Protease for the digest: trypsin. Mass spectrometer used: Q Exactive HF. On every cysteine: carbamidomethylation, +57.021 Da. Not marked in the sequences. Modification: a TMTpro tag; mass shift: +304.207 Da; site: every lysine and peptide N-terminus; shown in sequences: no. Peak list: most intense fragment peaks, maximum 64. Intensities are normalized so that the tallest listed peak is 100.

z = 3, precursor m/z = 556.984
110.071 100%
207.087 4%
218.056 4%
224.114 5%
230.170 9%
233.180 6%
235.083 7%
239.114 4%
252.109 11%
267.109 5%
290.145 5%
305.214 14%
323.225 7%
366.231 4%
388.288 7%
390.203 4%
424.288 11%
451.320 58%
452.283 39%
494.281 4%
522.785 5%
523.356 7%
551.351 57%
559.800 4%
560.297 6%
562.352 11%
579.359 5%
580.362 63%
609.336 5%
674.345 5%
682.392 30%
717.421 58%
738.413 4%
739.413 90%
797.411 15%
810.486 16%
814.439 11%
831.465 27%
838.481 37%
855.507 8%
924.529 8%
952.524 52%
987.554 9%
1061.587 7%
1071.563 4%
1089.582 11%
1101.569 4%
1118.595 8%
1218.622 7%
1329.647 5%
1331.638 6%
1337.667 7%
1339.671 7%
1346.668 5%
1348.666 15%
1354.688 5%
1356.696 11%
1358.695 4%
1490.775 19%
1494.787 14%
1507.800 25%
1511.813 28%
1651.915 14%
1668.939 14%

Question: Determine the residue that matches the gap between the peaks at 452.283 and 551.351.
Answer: The peaks are 99.068 apart, matching valine (V) with residue mass 99.068.

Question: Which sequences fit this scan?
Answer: FVMGVNHEK - very strong, 99%

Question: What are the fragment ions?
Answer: 451.32: y1 +K; 580.36: y2 +E; 717.42: y3 +H; 831.47: y4 +N; 987.55: y6 +GV; 494.28: y6^2; 1118.60: y7 +M; 559.80: y7^2; 609.34: y8^2 +V; 452.28: b1 +F; 551.35: b2 +V; 682.39: b3 +M; 739.41: b4 +G; 838.48: b5 +V; 952.52: b6 +N; 1089.58: b7 +H; 1218.62: b8 +E; 562.35: y2-H2O; 814.44: y4-NH3; 1101.57: y7-NH3; 1071.56: b7-H2O; 424.29: a1; 523.36: a2; 810.49: a5; 924.53: a6; 1061.59: a7; 1668.94: parent; 224.11: NH-CO internal; 239.11: HE-CO internal; 252.11: NH internal; 267.11: HE internal; 110.07: immonium H; 305.21: whole tag

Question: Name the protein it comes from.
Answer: Glyceraldehyde-3-phosphate dehydrogenase (Gapdh, P04797), residues 129 to 137; it is shared, with other genes numbering 9.